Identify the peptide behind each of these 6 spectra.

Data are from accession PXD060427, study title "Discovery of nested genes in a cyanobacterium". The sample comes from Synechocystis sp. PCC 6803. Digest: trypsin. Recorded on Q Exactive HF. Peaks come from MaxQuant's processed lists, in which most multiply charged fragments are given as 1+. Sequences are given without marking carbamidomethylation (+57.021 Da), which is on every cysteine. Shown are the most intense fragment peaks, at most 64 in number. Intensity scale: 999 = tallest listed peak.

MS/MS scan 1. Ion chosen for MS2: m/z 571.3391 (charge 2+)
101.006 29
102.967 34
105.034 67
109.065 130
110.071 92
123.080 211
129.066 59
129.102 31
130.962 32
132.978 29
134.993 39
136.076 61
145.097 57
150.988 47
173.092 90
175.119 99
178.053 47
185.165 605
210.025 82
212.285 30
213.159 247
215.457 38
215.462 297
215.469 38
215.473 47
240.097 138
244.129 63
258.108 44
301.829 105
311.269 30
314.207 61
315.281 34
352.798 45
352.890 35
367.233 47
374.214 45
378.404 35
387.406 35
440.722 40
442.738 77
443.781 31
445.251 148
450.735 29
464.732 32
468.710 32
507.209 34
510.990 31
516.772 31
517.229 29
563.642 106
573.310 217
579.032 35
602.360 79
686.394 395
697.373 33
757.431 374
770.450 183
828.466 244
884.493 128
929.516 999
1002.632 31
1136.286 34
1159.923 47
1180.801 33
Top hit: IVTAALQAQAR
Conf.: confident
Also possible: nothing close
Explained intensity: 55%
Protein match: Glutamine-dependent NAD(+) synthetase (nadE, P74292)
Species: Synechocystis sp.
Measured neutral mass: 1140.664 Da
Ion assignments: y1 175.119, y3 374.214, y4 445.251, y5 573.310, y6 686.394, y7 757.431, y8 828.466, y9 929.516, b2 213.159, b3 314.207, b4-H2O 367.233, a2 185.165, int TA-CO 145.097, int TA 173.092, int TAA 244.129

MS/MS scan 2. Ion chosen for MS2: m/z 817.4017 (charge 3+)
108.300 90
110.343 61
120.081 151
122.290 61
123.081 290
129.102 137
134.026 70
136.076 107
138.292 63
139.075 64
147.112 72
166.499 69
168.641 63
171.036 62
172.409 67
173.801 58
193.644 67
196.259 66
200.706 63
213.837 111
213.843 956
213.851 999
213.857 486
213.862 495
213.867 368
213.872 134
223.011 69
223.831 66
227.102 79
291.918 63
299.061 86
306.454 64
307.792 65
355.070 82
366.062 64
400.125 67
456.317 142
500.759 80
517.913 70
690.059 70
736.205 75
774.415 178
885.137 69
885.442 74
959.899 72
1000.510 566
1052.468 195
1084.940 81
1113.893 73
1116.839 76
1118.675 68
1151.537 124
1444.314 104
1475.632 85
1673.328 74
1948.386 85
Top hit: VGDKFENFDVLDAPETGCPVLK
Conf.: probable
Also possible: nothing close
Explained intensity: 21%
Protein match: Slr0001 protein (slr0001, Q55660)
Species: Synechocystis sp.
Measured neutral mass: 2449.183 Da
Ion assignments: y1 147.112, y4 456.317, y7 774.415, y9 1000.510, y9(2+) 500.759, b9 1052.468, b10 1151.537, y8-H2O 885.442, a2 129.102, Imm-F 120.081

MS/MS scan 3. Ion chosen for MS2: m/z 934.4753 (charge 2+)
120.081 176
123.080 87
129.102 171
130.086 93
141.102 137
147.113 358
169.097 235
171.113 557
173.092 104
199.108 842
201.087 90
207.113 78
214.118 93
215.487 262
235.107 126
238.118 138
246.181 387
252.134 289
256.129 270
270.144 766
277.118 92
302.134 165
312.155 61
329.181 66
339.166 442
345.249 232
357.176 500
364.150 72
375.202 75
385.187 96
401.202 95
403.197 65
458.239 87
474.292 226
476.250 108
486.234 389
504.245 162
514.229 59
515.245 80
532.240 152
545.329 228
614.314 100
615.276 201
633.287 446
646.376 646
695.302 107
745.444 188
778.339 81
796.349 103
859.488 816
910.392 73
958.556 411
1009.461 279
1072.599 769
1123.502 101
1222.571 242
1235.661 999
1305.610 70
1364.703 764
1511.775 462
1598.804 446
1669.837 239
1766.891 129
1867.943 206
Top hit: TPASFEYNVNVTAEVVK
Conf.: confident
Also possible: nothing close
Explained intensity: 95%
Protein match: Fructose-bisphosphate aldolase class 2 (fbaA, Q55664)
Species: Synechocystis sp.
Measured neutral mass: 1866.936 Da
Ion assignments: y1 147.113, y2 246.181, y3 345.249, y4 474.292, y5 545.329, y6 646.376, y7 745.444, y8 859.488, y9 958.556, y10 1072.599, y11 1235.661, y12 1364.703, y13 1511.775, y14 1598.804, y15 1669.837, y16 1766.891, b2 199.108, b3 270.144, b4 357.176, b5 504.245, b6 633.287, b7 796.349, b8 910.392, b9 1009.461, b10 1123.502, b11 1222.571, y1-H2O 129.102, y1-NH3 130.086, b3-H2O 252.134, b4-H2O 339.166, b5-H2O 486.234, b6-H2O 615.276, b7-H2O 778.339, b12-H2O 1305.610, a2 171.113, a4 329.181, a5 476.250, precursor 1867.943, int PA-CO 141.102, int PA 169.097, int TA 173.092, int AE 201.087, int SF-CO 207.113, int NV 214.118, int SF 235.107, int PAS-H2O 238.118, int PAS 256.129, int FE 277.118, int TAE 302.134, int SFE 364.150, int VTAE 401.202, int PASF 403.197, int PASFE 532.240, int PASFEY 695.302, Imm-F 120.081

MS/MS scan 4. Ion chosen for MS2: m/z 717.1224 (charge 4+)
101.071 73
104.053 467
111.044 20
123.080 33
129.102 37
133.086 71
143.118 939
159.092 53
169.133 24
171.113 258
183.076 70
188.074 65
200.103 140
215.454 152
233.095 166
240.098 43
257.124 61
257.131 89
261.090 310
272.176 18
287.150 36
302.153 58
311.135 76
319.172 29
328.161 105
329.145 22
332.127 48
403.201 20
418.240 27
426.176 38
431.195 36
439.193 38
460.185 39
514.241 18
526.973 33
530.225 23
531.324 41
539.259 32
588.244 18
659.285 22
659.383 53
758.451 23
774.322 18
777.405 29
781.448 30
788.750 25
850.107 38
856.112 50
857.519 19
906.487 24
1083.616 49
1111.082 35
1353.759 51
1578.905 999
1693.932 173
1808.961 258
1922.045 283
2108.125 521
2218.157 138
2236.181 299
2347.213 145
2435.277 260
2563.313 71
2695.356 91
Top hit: GIMEAQQWIDDPKNRPEVVQIVSGR
Conf.: confident
Also possible: nothing close
Explained intensity: 86%
Protein match: Bicarbonate-binding protein CmpA (cmpA, Q55460)
Species: Synechocystis sp.
Measured neutral mass: 2864.460 Da
Ion assignments: y3 319.172, y4 418.240, y5 531.324, y6 659.383, y7 758.451, y8 857.519, y10 1083.616, y12 1353.759, y14 1578.905, y14(3+) 526.973, y15 1693.932, y16 1808.961, y17 1922.045, y18 2108.125, y19 2236.181, y20(3+) 788.750, y21 2435.277, y23 2695.356, b2 171.113, b3 302.153, b4 431.195, y14-NH3(2+) 781.448, y19-H2O 2218.157, y20-NH3 2347.213, a2 143.118, a4 403.201, int AQ 200.103, int ME-CO 233.095, int QQ 257.124, int ME 261.090, int EAQ-H2O 311.135, int AQQ 328.161, int EAQ 329.145, int MEA 332.127, int MEAQ 460.185, int AQQW 514.241, int WIDD 530.225, Imm-Q 101.071, Imm-M 104.053, Imm-W 159.092

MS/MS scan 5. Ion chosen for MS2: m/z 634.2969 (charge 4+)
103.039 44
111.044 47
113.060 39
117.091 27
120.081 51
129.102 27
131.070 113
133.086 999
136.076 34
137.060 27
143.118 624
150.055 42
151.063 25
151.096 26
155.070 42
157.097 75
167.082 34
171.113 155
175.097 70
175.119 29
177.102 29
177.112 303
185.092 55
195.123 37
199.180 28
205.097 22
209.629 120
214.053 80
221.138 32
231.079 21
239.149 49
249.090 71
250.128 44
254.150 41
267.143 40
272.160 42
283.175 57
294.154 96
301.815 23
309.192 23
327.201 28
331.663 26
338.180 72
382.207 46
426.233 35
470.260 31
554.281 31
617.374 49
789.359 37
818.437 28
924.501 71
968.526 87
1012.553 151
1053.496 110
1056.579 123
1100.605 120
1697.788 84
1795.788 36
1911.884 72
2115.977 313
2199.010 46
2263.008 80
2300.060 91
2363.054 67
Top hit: GITM(ox)GFVDLMREDYVEEDRSR
Conf.: probable
Also possible: nothing close
Explained intensity: 36%
Protein match: Ribulose bisphosphate carboxylase large chain (cbbL, P54205)
Species: Synechocystis sp.
Measured neutral mass: 2533.158 Da
Ion assignments: y1 175.119, y3(2+) 209.629, y4(2+) 267.143, y5(2+) 331.663, y8 1053.496, y13 1697.788, y15 1911.884, y17 2115.977, y18 2263.008, b2 171.113, b3 272.160, y14-NH3 1795.788, y18-CH4SO 2199.010, y19-CH4SO 2300.060, b3-H2O 254.150, a2 143.118, Imm-F 120.081, Imm-Y 136.076

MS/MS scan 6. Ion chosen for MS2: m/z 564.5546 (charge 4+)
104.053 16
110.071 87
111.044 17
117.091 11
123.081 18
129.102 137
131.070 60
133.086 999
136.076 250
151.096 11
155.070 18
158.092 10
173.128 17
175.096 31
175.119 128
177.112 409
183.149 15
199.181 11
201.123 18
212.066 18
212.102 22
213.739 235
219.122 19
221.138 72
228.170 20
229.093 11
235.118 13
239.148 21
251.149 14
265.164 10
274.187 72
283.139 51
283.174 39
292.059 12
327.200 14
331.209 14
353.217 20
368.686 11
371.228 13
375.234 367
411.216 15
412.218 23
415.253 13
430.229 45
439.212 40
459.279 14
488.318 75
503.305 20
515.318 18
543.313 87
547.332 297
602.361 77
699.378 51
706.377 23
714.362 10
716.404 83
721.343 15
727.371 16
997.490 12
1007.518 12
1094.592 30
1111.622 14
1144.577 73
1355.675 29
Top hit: KVSDLYGMIHPNALNNLTVR
Conf.: confident
Also possible: nothing close
Explained intensity: 38%
Protein match: Rehydrin (slr1198, P73348)
Species: Synechocystis sp.
Measured neutral mass: 2254.189 Da
Ion assignments: y1 175.119, y2 274.187, y3 375.234, y4 488.318, y5 602.361, y6 716.404, y10 1111.622, b2 228.170, b4 430.229, b5 543.313, b6 706.377, b9 1007.518, b10 1144.577, b12 1355.675, y1-NH3 158.092, y6-NH3 699.378, y10-NH3 1094.592, b4-H2O 412.218, b8-NH3(2+) 439.212, a5 515.318, int PNA 283.139, Imm-M 104.053, Imm-H 110.071, Imm-Y 136.076